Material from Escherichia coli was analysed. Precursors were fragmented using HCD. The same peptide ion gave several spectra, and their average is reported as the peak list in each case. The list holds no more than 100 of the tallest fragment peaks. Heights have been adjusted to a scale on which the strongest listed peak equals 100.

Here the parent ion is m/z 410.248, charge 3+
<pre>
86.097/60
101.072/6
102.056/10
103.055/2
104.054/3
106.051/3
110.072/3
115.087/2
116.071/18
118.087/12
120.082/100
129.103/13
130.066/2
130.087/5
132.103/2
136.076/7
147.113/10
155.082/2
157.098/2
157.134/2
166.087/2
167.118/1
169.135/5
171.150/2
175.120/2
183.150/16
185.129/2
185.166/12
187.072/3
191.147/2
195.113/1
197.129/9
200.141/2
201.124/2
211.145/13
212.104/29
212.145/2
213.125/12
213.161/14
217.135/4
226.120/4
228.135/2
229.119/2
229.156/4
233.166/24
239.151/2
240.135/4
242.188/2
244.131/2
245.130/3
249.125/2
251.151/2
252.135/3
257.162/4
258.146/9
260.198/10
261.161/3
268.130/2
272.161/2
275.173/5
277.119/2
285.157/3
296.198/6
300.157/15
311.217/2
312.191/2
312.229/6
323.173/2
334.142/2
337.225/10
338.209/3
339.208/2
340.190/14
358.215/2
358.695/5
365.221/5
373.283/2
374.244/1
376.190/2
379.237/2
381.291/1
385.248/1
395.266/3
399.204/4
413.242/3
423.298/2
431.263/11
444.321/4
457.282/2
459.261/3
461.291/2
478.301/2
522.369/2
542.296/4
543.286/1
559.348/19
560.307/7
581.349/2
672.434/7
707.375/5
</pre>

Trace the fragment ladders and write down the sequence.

The precursor at m/z 410.248 with charge 3+ has a neutral mass of 1227.722 Da.

In the y series, reading runs from the C-terminus and begins at water plus a proton (19.018):
y1 147.113: +128.095 = K
y2 275.173: +128.060 = Q
y3 374.244: +99.071 = V
y4 431.263: +57.019 = G
y5 560.307: +129.044 = E
y6 707.375: +147.068 = F
Spacing between the final y ion and MH+: 521.35 = residues left unassigned

We read the b series from the N-terminus, starting from a proton (1.007):
b2 213.161: +212.154 = perhaps L/I + V (order unknown)
b3 312.229: +99.068 = V
b5 522.369: +210.140 = perhaps L/I + P (order unknown)

These steps get as far as <gap 212.154>V<gap 210.140>FEGVQK, leaving the gaps open.

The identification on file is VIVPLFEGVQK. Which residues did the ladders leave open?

212.154 = VI (calculated 212.152)
210.140 = PL (calculated 210.137)
The whole peptide comes to 1227.723 Da, against 1227.722 measured.

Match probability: 0.99
Identified fragments: Imm-L/I = 86.097, Imm-Q = 101.072, Imm-E = 102.056, Imm-F = 120.082, y1-H2O+ = 129.103, y1-NH3+ = 130.087, y1+ = 147.113, a2+ = 185.166, b2+ = 213.161, y2-H2O+ = 257.162, y2-NH3+ = 258.146, y2+ = 275.173, internal GVQ = 285.157, b3+ = 312.229, internal FEG = 334.142, internal PLF = 358.215, y3+ = 374.244, internal IVPL = 423.298, y4+ = 431.263, internal VPLF = 457.282, y8++ = 459.261, b5+ = 522.369, y5-H2O+ = 542.296, y5-NH3+ = 543.286, y5+ = 560.307, y6+ = 707.375